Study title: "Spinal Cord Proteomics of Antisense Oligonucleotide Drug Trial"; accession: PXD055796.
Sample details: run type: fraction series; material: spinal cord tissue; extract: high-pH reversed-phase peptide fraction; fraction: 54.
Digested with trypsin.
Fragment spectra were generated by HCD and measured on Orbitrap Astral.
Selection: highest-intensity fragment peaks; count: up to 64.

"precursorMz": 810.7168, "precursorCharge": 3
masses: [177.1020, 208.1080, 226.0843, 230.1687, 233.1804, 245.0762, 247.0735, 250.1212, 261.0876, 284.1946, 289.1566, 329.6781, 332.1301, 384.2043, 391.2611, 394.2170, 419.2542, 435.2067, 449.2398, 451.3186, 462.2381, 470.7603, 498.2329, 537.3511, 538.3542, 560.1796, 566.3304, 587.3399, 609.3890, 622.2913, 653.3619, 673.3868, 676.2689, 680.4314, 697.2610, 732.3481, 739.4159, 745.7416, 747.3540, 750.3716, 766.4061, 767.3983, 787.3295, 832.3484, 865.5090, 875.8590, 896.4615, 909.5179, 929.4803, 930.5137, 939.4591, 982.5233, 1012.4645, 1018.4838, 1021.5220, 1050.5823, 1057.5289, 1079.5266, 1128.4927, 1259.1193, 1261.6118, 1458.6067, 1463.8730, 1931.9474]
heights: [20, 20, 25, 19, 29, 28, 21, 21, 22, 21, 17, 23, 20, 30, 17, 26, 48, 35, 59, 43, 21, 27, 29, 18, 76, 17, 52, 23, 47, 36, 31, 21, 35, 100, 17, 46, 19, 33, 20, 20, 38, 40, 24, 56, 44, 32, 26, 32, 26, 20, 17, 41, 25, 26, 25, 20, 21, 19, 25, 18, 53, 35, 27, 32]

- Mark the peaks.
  {"a1": 391.2611, "b1": 419.2542, "y1": 451.3186, "y2": 538.3542, "b2": 566.3304, "y3": 609.3890, "b3": 653.3619, "y4": 680.4314, "b4-NH3": 750.3716, "b4": 767.3983, "y6": 930.5137, "b7": 1128.4927}

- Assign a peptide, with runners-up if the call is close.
  [TMTpro]-NFSNMDDEENYSAASK[TMTpro]
Chance of being right: 99%

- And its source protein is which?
  Centromere/kinetochore protein zw10 homolog (ZW10, O43264), residues 609 to 624.

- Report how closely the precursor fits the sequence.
  Computed m/z 810.7173, giving -0.7 ppm error.

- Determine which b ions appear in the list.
  b1, b2, b3, b4 and b7.